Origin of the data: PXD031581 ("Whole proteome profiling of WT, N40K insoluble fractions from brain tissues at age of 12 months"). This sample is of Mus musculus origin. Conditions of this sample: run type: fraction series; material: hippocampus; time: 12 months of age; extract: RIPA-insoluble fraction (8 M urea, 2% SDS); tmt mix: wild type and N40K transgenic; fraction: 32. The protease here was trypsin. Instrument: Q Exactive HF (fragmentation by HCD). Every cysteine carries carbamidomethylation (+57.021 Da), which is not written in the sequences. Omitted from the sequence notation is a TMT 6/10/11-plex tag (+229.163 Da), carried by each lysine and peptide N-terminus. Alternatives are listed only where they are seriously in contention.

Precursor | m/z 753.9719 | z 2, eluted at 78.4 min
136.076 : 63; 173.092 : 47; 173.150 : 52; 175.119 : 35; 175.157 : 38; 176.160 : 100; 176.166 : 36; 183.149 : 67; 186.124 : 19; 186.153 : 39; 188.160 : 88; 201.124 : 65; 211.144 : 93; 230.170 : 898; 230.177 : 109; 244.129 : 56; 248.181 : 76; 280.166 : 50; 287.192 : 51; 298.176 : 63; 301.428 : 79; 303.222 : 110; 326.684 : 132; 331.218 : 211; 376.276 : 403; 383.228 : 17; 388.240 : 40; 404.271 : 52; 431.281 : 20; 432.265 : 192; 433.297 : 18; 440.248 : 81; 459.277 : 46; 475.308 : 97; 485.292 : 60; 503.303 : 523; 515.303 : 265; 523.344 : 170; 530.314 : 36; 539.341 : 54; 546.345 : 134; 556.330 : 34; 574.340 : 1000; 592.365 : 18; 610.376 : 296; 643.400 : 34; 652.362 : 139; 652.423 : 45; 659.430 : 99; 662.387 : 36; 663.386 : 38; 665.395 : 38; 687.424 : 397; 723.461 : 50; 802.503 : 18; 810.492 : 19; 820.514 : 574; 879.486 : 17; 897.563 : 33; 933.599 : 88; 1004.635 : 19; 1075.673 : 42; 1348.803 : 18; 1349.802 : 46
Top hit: TTAALPLSFK
Match probability: 99%
Lower-ranked matches: n/a
Mods: only the fixed ones
Theoretical neutral mass: 1505.9223 Da
Precursor error: +4.6 ppm
Intensity explained: 76%
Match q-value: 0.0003
Neutral mass: 1505.929 Da
Peak annotations:
m/z 574.340: b4
m/z 230.170: cleaved tag
m/z 820.514: y5
m/z 503.303: b3
m/z 376.276: y1
m/z 687.424: b5
m/z 610.376: y3
m/z 331.218: b1
m/z 432.265: b2
m/z 523.344: y2
m/z 546.345: a4
m/z 303.222: a1
m/z 659.430: a5
m/z 475.308: a3
m/z 211.144: internal LP
m/z 933.599: y6
m/z 183.149: internal LP-28
m/z 201.124: internal LS
m/z 298.176: internal PLS
m/z 485.292: b3-18
m/z 244.129: internal TAA
m/z 404.271: a2
m/z 280.166: internal PLS-18
m/z 723.461: y4
m/z 173.092: internal TA
m/z 1075.673: y8
m/z 556.330: b4-18
m/z 897.563: b7
m/z 1004.635: y7
m/z 802.503: y5-18
m/z 592.365: y3-18